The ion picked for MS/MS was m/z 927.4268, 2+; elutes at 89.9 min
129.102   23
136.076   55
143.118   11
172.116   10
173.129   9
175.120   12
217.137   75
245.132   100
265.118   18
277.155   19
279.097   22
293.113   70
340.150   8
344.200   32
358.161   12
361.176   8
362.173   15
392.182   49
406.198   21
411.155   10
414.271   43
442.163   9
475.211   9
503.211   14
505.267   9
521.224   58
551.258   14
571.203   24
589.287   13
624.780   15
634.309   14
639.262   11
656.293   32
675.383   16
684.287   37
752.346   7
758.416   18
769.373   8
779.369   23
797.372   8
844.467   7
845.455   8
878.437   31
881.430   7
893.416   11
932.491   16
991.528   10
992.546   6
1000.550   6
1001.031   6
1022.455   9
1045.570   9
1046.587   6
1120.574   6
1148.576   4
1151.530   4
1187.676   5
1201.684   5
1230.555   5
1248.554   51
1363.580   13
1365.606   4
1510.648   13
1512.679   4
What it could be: {"MLVFDPEECDGGFPGLK": "99%"}
Theoretical neutral mass: 1852.8376 Da | Precursor error: +0.8 ppm | Explained intensity: 35% | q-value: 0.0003 | Species: Mus musculus | Measured neutral mass: 1852.839 Da
Fragment annotation: y4 at 414.271; y7 at 675.383; y9 at 893.416; y10 at 1022.455; y12 at 1248.554; y12++ at 624.780; y13 at 1363.580; y14 at 1510.648; b2 at 245.132; b3 at 344.200; y1-H2O at 129.102; y12-H2O at 1230.555; a2 at 217.137; internal VFD at 362.173

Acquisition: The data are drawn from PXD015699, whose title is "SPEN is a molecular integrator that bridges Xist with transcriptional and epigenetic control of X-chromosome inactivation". Derived from Mus musculus. Recorded for this sample: material: nuclear extract; extract: GFP-trap immunoprecipitate. Protease used: trypsin. The instrument was Q Exactive HF-X, and the fragmentation method was HCD.